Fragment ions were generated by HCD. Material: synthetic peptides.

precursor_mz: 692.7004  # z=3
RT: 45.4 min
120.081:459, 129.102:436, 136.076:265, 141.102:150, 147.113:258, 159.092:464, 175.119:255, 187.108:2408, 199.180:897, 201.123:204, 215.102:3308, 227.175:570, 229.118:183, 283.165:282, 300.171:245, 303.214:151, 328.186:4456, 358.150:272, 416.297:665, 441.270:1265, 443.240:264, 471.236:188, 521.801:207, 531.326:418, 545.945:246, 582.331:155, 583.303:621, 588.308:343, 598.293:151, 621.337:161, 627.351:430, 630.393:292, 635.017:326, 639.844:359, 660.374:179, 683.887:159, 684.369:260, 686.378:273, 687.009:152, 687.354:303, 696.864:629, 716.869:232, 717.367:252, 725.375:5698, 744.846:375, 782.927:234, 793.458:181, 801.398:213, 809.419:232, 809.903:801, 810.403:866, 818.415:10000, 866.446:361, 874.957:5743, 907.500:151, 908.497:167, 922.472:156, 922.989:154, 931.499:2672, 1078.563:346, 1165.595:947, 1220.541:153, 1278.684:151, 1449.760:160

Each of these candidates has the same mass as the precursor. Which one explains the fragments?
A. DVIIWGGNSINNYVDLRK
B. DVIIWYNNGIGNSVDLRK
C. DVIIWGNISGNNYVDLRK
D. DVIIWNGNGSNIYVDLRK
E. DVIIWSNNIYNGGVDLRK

Candidate C.

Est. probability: 99%
Matched peaks:
818.415 → y14^2
874.957 → y15^2
725.375 → y13^2
328.186 → b3
215.102 → b2
931.499 → y16^2
187.108 → a2
441.270 → b4
1165.595 → y10
199.180 → int II-CO
810.403 → y14-NH3^2 13C
809.903 → y14-NH3^2
416.297 → y3
696.864 → y12^2
583.303 → y10^2
227.175 → int II
159.092 → W immonium
129.102 → y1-H2O
627.351 → b5
531.326 → y4
866.446 → y15-NH3^2
639.844 → y11^2
1078.563 → y9
630.393 → y5
358.150 → int WGN
136.076 → Y immonium
684.369 → b6
147.113 → y1
717.367 → y13-NH3^2 13C
300.171 → int IW
716.869 → y13-NH3^2
201.123 → int IS
471.236 → int IWGN
229.118 → int DL
793.458 → y6
908.497 → y7 13C
621.337 → y16^3
922.989 → y16-NH3^2
303.214 → y2
907.500 → y7
1278.684 → y11